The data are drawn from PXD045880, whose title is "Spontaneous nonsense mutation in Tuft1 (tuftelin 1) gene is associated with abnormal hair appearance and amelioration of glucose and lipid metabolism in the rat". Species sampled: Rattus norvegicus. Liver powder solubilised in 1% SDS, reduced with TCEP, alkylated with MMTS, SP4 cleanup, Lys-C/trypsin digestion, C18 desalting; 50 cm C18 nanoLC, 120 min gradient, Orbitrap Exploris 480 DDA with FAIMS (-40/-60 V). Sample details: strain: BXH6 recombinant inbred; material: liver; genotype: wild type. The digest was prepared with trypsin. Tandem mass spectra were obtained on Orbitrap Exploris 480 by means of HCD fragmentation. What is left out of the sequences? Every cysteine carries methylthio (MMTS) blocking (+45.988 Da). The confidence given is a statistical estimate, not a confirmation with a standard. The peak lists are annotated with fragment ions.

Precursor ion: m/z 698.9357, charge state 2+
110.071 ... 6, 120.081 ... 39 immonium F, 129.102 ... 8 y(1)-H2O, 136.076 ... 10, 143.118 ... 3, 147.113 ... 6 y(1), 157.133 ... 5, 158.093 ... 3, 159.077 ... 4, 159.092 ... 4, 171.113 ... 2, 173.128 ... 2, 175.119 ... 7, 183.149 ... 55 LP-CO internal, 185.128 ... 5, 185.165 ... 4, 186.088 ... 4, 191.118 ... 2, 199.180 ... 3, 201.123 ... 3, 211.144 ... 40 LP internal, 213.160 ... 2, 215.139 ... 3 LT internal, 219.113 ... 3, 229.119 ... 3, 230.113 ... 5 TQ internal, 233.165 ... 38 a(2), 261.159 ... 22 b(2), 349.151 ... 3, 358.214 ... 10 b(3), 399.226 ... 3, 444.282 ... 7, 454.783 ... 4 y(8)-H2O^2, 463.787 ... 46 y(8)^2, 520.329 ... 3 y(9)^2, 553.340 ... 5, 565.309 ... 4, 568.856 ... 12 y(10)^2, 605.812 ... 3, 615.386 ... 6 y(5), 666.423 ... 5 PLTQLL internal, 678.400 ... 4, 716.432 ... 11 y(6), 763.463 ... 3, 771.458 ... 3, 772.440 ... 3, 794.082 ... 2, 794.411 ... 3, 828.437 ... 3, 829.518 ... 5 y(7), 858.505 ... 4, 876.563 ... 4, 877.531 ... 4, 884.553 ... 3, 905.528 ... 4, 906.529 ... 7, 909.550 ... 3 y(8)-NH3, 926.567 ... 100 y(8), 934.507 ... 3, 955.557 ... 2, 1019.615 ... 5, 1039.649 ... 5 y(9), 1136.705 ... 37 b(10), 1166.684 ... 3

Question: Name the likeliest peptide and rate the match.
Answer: {"FLPLPLTQLLNK": "confident"}

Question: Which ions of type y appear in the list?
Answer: y1, y5, y6, y7, y8, y9 and y10.